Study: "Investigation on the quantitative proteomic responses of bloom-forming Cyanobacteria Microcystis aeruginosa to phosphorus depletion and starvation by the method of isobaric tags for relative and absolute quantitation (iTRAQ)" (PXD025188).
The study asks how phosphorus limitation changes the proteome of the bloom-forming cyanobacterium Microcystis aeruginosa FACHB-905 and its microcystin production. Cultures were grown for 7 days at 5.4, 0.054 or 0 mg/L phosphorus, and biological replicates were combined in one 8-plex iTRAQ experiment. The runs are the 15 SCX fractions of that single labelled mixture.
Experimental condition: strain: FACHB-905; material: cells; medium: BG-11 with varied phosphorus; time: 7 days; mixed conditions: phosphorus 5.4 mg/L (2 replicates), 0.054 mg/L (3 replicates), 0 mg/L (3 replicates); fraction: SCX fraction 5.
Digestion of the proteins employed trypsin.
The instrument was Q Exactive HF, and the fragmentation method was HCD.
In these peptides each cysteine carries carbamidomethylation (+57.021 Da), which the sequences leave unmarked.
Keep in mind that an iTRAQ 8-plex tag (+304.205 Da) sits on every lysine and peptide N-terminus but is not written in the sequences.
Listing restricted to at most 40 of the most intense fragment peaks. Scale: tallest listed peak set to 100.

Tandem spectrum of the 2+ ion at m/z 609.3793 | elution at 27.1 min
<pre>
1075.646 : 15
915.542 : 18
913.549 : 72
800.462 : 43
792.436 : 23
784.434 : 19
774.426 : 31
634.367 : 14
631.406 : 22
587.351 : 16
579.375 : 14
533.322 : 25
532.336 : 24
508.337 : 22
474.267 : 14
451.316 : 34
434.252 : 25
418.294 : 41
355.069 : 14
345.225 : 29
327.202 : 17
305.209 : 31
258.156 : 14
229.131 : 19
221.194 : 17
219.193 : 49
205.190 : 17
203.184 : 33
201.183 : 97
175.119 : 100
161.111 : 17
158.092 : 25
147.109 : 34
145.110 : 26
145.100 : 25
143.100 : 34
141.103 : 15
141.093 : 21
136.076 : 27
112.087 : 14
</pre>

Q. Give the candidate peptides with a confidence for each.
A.
1. INVIEVAR - very high

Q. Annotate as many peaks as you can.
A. 175.119 y1, 345.225 y3, 474.267 y4, 587.351 y5, 800.462 y7, 418.294 b1, 532.336 b2, 631.406 b3, 158.092 y1-NH3, 229.131 y2-NH3, 327.202 NVI internal, 112.087 R-NH3 immonium

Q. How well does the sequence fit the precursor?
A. The mass error is -0.5 ppm, as the calculated m/z is 609.3796.

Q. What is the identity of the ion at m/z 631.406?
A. The ion at m/z 631.406 is b3, corresponding to the first 3 residues (INV), charge 1+.

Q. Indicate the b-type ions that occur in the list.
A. b1, b2 and b3.

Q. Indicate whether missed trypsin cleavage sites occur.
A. No.